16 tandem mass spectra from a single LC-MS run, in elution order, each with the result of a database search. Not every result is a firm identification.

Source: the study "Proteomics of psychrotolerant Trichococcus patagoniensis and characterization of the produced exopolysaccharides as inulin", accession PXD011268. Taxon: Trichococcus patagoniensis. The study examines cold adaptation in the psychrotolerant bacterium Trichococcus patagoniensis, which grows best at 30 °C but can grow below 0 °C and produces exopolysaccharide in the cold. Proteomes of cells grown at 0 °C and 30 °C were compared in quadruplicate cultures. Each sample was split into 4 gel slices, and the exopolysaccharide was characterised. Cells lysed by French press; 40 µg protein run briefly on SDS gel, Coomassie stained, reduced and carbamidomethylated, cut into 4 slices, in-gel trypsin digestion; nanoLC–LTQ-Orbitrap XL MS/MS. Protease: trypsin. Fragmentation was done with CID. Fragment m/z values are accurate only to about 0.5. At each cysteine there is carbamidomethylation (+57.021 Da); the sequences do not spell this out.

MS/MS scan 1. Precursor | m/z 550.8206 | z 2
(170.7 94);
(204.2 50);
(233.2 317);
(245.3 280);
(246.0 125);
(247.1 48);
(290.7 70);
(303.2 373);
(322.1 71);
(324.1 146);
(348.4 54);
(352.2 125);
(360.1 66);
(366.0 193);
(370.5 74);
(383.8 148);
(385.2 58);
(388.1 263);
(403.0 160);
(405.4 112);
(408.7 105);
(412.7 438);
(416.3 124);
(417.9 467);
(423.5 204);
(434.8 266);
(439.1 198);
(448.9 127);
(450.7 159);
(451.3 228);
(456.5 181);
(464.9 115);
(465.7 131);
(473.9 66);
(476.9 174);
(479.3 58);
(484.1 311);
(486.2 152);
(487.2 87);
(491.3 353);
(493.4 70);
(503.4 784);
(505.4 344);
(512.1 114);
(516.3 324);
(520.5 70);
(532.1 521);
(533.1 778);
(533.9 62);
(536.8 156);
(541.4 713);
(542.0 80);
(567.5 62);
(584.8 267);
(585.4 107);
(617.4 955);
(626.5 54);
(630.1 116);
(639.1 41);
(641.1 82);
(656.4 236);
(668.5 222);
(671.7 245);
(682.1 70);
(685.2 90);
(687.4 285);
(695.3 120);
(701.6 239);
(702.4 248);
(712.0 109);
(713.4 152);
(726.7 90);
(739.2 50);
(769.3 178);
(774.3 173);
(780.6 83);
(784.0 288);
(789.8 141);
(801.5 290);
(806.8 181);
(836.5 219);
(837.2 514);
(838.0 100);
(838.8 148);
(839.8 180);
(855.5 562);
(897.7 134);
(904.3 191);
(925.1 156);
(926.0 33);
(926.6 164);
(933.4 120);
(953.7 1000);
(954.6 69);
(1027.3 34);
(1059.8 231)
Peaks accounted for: 388.1: y4, 516.3: y5, 617.4: y6, 801.5: y8, 465.7: y9^2, 484.1: b5, 585.4: b6, 713.4: b7, 855.5: b9, 695.3: b7-H2O, 385.2: a4, 541.4: parent-H2O^2
ID: GIELATQAAVK
Probability correct: 99%
Mods: none
Chemical formula: C48H85N13O16
Mass error: +2.7 ppm
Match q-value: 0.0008
Protein: Chaperonin GroEL (groEL, A0A2T5I8C0)
Species: Trichococcus patagoniensis

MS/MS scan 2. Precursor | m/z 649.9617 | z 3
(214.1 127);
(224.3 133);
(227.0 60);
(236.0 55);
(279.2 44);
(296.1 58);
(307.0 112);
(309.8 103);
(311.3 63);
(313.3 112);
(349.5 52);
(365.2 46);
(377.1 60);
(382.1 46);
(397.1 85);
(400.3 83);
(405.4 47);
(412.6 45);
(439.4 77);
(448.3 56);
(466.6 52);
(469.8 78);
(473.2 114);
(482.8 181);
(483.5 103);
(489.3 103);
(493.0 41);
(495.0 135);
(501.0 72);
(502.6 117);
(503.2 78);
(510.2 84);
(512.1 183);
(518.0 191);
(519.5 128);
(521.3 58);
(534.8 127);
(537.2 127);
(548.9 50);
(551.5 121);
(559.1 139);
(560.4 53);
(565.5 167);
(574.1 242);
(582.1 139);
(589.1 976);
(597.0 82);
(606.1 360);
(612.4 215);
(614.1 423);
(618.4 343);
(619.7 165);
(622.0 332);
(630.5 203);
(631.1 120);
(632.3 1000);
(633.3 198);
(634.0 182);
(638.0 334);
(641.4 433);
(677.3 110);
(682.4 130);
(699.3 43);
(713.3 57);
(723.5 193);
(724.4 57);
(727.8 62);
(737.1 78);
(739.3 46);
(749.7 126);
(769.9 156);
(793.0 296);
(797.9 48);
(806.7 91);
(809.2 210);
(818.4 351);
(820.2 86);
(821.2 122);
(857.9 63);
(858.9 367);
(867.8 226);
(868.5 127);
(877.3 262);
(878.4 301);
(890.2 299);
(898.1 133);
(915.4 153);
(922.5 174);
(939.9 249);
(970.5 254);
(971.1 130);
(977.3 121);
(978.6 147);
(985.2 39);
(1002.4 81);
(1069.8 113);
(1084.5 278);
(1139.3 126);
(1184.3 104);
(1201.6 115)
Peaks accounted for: 307.0: y2, 877.3: y7, 439.4: y7^2, 818.4: y15^2, 867.8: y16^2, 214.1: b2, 313.3: b3, 483.5: b5, 612.4: b6, 501.0: b10^2, 858.9: y16-H2O^2, 296.1: b3-NH3, 448.3: b9-H2O^2
ID: NVVGLEDADSAETNPECK
Probability correct: 90%
Mods: only the fixed ones
Chemical formula: C78H126N22O34S
Mass error: +5.4 ppm
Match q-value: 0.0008
Protein: CTP synthase (pyrG, A0A2T5IF39)
Species: Trichococcus patagoniensis

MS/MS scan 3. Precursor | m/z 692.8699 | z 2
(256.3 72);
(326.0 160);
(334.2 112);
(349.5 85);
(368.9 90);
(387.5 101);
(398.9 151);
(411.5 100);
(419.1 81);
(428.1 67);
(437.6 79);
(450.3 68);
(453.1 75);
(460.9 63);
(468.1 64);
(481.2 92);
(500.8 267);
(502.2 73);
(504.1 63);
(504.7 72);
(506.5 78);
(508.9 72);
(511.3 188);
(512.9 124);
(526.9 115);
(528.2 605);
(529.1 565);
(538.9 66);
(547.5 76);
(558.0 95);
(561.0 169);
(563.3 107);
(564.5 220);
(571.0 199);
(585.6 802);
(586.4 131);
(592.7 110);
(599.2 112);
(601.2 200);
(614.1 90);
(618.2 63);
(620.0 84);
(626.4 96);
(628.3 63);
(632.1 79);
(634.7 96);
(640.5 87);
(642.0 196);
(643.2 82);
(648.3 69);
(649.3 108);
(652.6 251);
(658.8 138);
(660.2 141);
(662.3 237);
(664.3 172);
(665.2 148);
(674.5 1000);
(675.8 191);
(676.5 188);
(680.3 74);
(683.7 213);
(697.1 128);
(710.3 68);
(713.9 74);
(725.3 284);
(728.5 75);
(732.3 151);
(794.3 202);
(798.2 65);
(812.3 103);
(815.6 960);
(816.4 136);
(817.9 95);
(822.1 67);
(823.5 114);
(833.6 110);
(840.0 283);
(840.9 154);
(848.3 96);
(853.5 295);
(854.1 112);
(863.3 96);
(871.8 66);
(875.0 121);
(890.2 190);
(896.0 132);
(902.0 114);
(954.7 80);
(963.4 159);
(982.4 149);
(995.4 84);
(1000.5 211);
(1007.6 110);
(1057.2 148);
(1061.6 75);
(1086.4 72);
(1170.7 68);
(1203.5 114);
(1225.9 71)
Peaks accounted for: 628.3: y6, 725.3: y7, 398.9: y8^2, 853.5: y9, 500.8: y10^2, 1170.7: y12, 585.6: y12^2, 982.4: b11-H2O or y10-H2O, 1000.5: y10 or b11
ID: TIIGFGAPDAGTHK
Probability correct: 99%
Mods: none
Chemical formula: C62H97N17O19
Mass error: +7.6 ppm
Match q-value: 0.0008

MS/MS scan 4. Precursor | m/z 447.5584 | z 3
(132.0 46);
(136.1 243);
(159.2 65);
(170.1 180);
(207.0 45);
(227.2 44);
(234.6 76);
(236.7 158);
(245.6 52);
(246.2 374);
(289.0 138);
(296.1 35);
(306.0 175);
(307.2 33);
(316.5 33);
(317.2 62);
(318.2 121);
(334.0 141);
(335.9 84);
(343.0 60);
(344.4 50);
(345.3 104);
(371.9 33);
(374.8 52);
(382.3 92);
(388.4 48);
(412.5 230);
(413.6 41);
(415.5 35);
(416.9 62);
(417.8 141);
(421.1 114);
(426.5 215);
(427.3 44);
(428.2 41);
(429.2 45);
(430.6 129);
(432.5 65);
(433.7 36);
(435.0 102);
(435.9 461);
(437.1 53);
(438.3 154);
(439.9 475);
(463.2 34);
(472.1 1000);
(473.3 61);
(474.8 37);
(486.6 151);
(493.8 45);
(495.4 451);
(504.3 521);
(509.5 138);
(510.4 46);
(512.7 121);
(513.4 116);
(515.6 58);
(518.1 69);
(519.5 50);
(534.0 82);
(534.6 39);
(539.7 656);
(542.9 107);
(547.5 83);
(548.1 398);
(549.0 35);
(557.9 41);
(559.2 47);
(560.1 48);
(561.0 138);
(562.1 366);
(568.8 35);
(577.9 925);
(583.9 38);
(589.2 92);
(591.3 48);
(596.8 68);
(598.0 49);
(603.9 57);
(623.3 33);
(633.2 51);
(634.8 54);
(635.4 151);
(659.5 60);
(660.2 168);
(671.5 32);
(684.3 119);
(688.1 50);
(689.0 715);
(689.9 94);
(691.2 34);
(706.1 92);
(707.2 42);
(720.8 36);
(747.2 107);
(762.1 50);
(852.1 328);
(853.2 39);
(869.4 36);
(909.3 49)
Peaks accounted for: 246.2: y2, 472.1: y4, 236.7: y4^2, 318.2: y5^2, 382.3: y6^2, 439.9: y7^2, 504.3: y8^2, 577.9: y9^2, 334.0: b2, 463.2: b3, 706.1: b5, 869.4: b6, 548.1: b8^2, 560.1: b4-H2O, 306.0: a2, 435.0: b6^2 or a3, 136.1: immonium Y, 473.3: y4 13C, 707.2: b5 13C
ID: WFEDKYPEVK
Probability correct: 99%
Mods: none
Chemical formula: C65H89N13O18
Mass error: +6.3 ppm
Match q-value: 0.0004
Protein: Peptide chain release factor 3 (prfC, A0A2T5IQZ9)
Species: Trichococcus patagoniensis

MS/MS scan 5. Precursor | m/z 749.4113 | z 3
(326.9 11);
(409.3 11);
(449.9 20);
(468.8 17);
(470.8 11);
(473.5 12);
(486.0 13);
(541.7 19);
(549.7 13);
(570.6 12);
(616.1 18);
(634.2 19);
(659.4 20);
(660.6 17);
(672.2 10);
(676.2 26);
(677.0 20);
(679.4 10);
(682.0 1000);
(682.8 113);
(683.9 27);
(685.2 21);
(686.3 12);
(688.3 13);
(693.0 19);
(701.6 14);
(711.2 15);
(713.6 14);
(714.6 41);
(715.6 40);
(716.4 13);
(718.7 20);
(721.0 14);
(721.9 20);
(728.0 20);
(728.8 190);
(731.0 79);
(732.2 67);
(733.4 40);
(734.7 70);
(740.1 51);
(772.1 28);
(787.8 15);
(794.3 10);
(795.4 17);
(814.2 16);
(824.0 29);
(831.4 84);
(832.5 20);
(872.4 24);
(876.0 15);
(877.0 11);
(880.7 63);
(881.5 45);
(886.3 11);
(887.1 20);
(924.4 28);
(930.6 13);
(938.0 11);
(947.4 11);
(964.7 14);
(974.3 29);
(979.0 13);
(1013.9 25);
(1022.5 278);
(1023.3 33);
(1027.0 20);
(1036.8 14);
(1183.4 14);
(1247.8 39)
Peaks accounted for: 714.6: y13^2, 831.4: y15^2, 974.3: y18^2, 1022.5: y19^2, 682.0: y19^3
ID: TTPSVVSFKNGEIQVGEVAKR
Probability correct: 99%
Mods: none
Chemical formula: C98H164N28O32
Mass error: +2.4 ppm
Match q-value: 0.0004
Protein: Chaperone protein DnaK (dnaK, A0A2T5ILN3)
Species: Trichococcus patagoniensis

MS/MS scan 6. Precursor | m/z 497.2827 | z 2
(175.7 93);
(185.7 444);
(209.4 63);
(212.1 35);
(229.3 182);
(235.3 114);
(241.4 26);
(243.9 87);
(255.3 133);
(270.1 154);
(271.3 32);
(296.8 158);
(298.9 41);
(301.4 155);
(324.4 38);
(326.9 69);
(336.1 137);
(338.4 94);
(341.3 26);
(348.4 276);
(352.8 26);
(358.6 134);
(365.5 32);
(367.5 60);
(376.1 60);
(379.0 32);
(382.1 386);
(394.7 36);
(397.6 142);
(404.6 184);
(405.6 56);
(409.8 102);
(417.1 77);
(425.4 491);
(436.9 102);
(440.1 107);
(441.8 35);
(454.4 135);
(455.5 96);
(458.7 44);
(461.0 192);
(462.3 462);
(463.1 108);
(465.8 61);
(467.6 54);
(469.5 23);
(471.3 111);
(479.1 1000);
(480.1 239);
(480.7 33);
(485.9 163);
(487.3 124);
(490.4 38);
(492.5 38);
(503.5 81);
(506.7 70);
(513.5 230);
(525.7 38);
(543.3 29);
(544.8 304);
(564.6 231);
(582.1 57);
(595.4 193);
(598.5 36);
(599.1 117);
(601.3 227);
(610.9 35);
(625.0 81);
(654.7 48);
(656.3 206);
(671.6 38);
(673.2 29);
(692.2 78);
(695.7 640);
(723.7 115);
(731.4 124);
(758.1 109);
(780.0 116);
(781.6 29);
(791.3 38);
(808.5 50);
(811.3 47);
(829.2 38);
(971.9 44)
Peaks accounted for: 695.7: y5, 348.4: y5^2, 808.5: y6, 404.6: y6^2, 185.7: b2, 543.3: b5, 656.3: b6
ID: ANLPFIYR
Probability correct: 90%
Mods: none
Chemical formula: C48H72N12O11
Mass error: +6.5 ppm
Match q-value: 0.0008
Protein: Ribonuclease R (rnr, A0A2T5IN73)
Species: Trichococcus patagoniensis

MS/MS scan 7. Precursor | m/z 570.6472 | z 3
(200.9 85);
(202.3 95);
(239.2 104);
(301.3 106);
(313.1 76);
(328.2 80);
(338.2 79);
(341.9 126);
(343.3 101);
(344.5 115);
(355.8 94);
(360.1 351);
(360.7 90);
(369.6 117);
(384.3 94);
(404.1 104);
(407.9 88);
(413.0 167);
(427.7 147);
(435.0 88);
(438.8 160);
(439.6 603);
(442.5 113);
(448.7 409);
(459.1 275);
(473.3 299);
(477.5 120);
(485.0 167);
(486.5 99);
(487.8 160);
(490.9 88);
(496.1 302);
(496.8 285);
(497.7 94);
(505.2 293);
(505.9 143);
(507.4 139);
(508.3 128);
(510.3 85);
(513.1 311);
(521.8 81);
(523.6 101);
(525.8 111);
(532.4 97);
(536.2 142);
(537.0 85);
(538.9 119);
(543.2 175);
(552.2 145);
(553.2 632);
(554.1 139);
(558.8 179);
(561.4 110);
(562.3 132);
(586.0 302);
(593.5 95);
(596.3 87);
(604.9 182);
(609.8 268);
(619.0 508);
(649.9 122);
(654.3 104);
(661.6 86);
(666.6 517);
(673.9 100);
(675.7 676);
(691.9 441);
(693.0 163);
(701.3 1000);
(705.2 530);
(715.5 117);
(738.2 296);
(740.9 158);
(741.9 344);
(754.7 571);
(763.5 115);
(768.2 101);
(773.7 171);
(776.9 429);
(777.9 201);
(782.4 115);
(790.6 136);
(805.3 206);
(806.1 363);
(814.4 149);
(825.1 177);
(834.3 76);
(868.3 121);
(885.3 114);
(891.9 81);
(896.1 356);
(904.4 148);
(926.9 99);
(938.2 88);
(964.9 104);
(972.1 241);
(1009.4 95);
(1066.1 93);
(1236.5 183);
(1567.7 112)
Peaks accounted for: 360.1: y3, 473.3: y4, 586.0: y5, 701.3: y6, 814.4: y7, 885.3: y8, 486.5: y9^2, 536.2: y10^2, 593.5: y11^2, 661.6: y12^2, 705.2: y13^2, 754.7: y14^2, 738.2: b7, 369.6: b7^2, 825.1: b8, 413.0: b8^2, 896.1: b9, 448.7: b9^2, 1009.4: b10, 505.2: b10^2, 619.0: b12^2, 675.7: b13^2, 782.4: b15^2, 439.6: b9-H2O^2, 496.1: b10-H2O^2, 666.6: b13-H2O^2
ID: NSVSHNVSALDLLNVK
Probability correct: 99%
Mods: none
Chemical formula: C73H124N22O25
Mass error: +5.2 ppm
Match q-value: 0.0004
Protein: Aldehyde-alcohol dehydrogenase (C8U37_1337, A0A2T5I843)
Species: Trichococcus patagoniensis

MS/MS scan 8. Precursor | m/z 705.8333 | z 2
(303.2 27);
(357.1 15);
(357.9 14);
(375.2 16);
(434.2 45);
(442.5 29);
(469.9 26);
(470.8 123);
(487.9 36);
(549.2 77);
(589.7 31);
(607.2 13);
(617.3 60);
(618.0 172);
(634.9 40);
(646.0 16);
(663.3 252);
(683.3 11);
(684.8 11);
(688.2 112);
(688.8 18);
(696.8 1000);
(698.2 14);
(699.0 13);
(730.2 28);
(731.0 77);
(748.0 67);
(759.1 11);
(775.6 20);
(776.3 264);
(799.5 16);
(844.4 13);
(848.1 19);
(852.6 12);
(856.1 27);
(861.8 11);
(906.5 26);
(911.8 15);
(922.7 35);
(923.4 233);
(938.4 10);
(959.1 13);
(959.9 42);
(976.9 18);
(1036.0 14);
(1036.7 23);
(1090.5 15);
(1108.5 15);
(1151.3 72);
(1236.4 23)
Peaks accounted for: 303.2: y2, 434.2: y3, 549.2: y4, 663.3: y5, 776.3: y6, 923.4: y7, 1236.4: b10, 906.5: y7-NH3, 617.3: b5-H2O, 730.2: b6-H2O, 696.8: parent-H2O^2
ID: QMDLFLNDMQR
Probability correct: 99%
Mods: none
Chemical formula: C59H95N17O19S2
Mass error: +6.3 ppm
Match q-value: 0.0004
Protein: Trigger factor (tig, A0A2T5ILQ5)
Species: Trichococcus patagoniensis

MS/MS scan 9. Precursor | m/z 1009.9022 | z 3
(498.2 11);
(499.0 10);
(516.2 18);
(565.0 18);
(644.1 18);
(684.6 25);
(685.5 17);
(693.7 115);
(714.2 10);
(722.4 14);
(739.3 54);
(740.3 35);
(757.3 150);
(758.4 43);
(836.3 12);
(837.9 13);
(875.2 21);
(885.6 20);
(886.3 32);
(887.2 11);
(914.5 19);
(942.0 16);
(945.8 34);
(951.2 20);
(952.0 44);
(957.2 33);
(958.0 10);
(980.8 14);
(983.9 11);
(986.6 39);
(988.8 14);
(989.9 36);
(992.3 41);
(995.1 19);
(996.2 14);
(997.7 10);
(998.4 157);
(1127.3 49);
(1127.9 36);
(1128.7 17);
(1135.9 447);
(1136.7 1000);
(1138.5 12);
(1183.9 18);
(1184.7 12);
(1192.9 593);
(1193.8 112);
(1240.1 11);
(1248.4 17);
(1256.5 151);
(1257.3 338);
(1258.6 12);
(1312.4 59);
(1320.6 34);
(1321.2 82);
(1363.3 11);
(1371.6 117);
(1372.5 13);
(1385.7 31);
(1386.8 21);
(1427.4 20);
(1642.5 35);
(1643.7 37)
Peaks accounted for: 1257.3: y11, 1385.7: y12, 693.7: y12^2, 1135.9: y20^2, 1192.9: y21^2, 1256.5: y22^2, 1321.2: y23^2, 1371.6: y24^2, 957.2: y25^3, 757.3: b7, 1642.5: b15, 998.4: y9-NH3 or b18-NH3^2, 758.4: b7 13C, 1386.8: y12 13C, 1643.7: b15 13C
ID: ASQTQKIPYQLVIGDQELLNGTVTVRR
Probability correct: 90%
Mods: none
Chemical formula: C132H223N39O42
Mass error: +11.1 ppm
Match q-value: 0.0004
Protein: Threonine--tRNA ligase (thrS, A0A2T5IQX5)
Species: Trichococcus patagoniensis

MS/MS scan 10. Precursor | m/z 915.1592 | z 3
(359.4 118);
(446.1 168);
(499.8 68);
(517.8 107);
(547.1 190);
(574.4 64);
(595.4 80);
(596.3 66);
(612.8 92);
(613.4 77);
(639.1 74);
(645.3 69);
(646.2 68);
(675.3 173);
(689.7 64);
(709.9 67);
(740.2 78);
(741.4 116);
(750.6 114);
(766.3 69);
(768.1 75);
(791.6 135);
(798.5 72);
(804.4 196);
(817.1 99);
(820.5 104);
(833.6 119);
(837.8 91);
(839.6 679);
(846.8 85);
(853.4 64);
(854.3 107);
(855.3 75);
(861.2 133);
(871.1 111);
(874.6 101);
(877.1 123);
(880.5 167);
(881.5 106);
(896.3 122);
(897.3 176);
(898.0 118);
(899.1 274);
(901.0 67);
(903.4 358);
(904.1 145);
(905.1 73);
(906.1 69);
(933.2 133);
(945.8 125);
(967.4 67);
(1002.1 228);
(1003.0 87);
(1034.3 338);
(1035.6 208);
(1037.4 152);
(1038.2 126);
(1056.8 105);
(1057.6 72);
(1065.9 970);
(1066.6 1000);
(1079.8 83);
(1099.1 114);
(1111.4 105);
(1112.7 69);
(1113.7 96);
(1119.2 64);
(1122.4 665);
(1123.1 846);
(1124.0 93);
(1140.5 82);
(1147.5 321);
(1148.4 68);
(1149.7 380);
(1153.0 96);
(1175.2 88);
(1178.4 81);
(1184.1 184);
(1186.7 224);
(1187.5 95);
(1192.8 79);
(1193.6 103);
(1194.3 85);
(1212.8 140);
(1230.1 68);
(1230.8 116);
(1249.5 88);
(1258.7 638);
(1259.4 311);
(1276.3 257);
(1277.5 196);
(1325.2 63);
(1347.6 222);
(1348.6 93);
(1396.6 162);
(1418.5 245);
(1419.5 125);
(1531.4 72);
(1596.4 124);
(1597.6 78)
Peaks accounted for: 446.1: y4, 547.1: y5, 675.3: y6, 804.4: y7, 933.2: y8, 1034.3: y9, 517.8: y9^2, 1147.5: y10, 574.4: y10^2, 1347.6: y12, 1418.5: y13, 709.9: y13^2, 766.3: y14^2, 817.1: y15^2, 945.8: y17^2, 1002.1: y18^2, 1037.4: y19^2, 1065.9: y20^2, 1123.1: y21^2, 1186.7: y22^2, 791.6: y22^3, 1230.1: y23^2, 820.5: y23^3, 1258.7: y24^2, 839.6: y24^3, 613.4: b6, 741.4: b8, 854.3: b9, 1111.4: b11, 1396.6: b14, 1099.1: b21^2, 1149.7: b22^2, 1140.5: b22-H2O^2, 1184.1: b23-H2O^2, 1276.3: y11 or b25-H2O^2, 1148.4: y10 13C, 1348.6: y12 13C, 1419.5: y13 13C
ID: NIGSKLGAIQETLAAEITEEKTSPSR
Probability correct: 99%
Mods: none
Chemical formula: C116H199N33O43
Mass error: +5.8 ppm
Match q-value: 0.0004
Protein: Flotillin (C8U37_10422, A0A2T5INH4)
Species: Trichococcus patagoniensis

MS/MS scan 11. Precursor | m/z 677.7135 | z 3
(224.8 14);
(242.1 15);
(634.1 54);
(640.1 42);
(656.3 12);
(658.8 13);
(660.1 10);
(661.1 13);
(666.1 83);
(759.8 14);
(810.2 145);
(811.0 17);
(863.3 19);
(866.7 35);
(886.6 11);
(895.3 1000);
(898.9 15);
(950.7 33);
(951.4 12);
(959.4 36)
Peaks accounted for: 810.2: y14^2, 895.3: y16^2, 959.4: y17^2, 640.1: y17^3, 950.7: y17-H2O^2, 634.1: y17-H2O^3
ID: IQGITEQILTEALM(+15.99)QAKK
Probability correct: 90%
Mods: oxidation on M14
Chemical formula: C88H155N23O29S
Mass error: +5.2 ppm
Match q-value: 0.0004
Protein: Polyribonucleotide nucleotidyltransferase (pnp, A0A2T5IRH4)
Species: Trichococcus patagoniensis

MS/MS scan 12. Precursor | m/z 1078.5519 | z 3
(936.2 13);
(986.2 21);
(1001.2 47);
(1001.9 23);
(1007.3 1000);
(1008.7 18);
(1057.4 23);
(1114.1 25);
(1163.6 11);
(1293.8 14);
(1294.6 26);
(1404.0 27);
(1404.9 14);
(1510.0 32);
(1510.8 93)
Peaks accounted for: 1057.4: y19^2, 1114.1: y20^2, 1294.6: y23^2, 1404.0: y25^2, 1007.3: b9 or y27^3
ID: TLPDGYNM(+15.99)VLNEEANNVSQGEKQLLTIAR
Probability correct: 90%
Mods: oxidation on M8
Chemical formula: C137H225N39O49S
Mass error: +9.4 ppm
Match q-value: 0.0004
Protein: ATP-binding cassette subfamily B protein (C8U37_103171, A0A2T5IPM7)
Species: Trichococcus patagoniensis

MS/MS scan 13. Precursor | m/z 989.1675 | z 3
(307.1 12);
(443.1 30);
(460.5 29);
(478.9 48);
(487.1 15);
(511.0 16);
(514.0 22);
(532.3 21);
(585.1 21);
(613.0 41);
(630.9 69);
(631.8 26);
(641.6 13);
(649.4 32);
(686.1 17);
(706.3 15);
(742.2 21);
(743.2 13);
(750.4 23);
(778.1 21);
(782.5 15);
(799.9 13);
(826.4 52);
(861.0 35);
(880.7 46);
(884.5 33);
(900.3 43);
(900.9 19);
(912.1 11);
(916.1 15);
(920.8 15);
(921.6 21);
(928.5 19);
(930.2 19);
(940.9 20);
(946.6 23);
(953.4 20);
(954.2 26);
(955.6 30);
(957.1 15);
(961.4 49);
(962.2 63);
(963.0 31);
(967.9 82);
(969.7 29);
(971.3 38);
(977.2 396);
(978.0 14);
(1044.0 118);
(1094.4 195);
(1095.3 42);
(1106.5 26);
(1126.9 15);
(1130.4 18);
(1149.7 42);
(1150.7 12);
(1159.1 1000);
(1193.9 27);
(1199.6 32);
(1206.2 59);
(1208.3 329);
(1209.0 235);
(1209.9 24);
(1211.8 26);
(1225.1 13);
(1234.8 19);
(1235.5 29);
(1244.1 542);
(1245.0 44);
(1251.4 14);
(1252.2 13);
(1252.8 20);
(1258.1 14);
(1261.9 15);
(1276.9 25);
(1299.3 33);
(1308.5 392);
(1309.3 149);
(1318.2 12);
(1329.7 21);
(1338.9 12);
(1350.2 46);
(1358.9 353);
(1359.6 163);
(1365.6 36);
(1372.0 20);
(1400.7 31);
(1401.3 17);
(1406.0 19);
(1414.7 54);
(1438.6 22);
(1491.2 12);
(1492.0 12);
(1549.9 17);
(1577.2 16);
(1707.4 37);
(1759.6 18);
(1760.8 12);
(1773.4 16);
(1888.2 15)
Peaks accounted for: 826.4: y7, 1044.0: y19^2, 1094.4: y20^2, 1159.1: y21^2, 1208.3: y22^2, 1244.1: y23^2, 1308.5: y24^2, 1358.9: y25^2, 478.9: b4, 778.1: b7, 1199.6: y22-H2O^2, 1365.6: b25-H2O^2
ID: M(+15.99)TTEAVETDLVFAGLIGM(+15.99)IDPERPEAK
Probability correct: 99%
Mods: oxidation on M1 and oxidation on M18
Chemical formula: C128H209N31O45S2
Mass error: +11.7 ppm
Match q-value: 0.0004
Protein: P-type Ca(2+) transporter (C8U37_10563, A0A2T5IMW7)
Species: Trichococcus patagoniensis

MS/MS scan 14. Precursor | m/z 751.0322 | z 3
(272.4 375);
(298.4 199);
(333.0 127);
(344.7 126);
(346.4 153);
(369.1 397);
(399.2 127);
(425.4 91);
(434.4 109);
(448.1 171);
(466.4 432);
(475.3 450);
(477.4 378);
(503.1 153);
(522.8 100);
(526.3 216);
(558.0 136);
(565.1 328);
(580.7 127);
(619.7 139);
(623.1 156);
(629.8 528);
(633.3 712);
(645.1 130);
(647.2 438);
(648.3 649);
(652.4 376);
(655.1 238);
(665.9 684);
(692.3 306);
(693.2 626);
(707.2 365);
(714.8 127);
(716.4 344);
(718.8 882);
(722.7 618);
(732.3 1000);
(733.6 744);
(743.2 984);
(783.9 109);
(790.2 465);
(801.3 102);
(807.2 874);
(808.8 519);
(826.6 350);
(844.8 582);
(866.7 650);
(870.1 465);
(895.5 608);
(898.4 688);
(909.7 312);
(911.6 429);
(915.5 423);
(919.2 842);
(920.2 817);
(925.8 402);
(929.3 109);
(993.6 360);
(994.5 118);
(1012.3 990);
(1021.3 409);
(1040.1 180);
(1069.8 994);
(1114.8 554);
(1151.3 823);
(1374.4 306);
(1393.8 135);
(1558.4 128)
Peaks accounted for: 693.2: y5, 807.2: y6, 993.6: y7, 1069.8: y18^2, 298.4: b3, 911.6: b9, 629.8: b12^2, 722.7: b13^2, 399.2: a4, 994.5: y7 13C
ID: IALESEGNPEAFWNIFEER
Probability correct: 90%
Mods: none
Chemical formula: C102H147N25O33
Mass error: +6.9 ppm
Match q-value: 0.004
Protein: Ribonucleoside-triphosphate reductase class III catalytic subunit (C8U37_11194, A0A2T5IJN1)
Species: Trichococcus patagoniensis

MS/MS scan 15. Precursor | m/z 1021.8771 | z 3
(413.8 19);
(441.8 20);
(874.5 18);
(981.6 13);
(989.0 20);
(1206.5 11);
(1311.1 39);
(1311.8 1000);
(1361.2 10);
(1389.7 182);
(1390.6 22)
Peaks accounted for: 981.6: y9, 1311.8: y24^2, 1389.7: y26^2, 989.0: y27^3
ID: VWGVPLPIFYAENGEPVITPETIDHAAK
Probability correct: 60%
Alternative assignments: another sequence or form (confidence 40%)

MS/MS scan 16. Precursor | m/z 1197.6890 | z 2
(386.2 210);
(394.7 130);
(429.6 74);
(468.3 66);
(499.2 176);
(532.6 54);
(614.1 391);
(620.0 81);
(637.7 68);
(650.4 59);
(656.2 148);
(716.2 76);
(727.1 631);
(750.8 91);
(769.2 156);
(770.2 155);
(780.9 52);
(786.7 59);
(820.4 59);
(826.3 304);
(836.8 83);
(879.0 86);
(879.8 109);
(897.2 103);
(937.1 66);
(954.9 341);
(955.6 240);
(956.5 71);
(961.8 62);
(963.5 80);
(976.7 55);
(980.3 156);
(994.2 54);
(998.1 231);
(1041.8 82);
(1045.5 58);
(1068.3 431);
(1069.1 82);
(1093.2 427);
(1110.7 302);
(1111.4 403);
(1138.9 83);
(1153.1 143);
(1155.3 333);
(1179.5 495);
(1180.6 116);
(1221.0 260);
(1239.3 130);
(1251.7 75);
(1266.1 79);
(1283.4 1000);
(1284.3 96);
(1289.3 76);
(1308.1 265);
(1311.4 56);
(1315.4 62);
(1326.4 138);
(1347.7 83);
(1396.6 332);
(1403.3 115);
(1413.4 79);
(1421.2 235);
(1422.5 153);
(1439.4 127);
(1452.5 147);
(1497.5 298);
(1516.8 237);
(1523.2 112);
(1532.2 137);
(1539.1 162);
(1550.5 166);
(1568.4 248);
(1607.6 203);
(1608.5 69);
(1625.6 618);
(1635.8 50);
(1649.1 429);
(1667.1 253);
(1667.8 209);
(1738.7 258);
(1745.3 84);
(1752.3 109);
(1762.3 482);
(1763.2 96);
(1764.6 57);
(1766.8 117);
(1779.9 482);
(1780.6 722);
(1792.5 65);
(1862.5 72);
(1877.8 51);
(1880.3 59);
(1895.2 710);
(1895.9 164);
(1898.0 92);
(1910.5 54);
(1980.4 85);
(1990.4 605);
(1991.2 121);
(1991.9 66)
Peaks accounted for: 499.2: y5, 614.1: y6, 727.1: y7, 826.3: y8, 1068.3: y10, 1155.3: y11, 1283.4: y12, 1396.6: y13, 1497.5: y14, 1625.6: y15, 1738.7: y16, 656.2: b6, 769.2: b7, 897.2: b8, 998.1: b9, 1111.4: b10, 1239.3: b11, 1326.4: b12, 1439.4: b13, 1568.4: b14, 1780.6: b16, 1895.9: b17, 1607.6: y15-H2O, 980.3: b9-H2O, 1422.5: b13-NH3, 1550.5: b14-H2O, 1877.8: b17-H2O, 1991.9: b18-NH3, 1069.1: y10 13C, 1284.3: y12 13C
ID: EQLLTAIQTLQSLEVIDLPAAK
Probability correct: 99%
Mods: none
Chemical formula: C107H184N26O35
Mass error: +9.1 ppm
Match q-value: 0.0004
Protein: V/A-type H+-transporting ATPase subunit I (C8U37_101249, A0A2T5IRF8)
Species: Trichococcus patagoniensis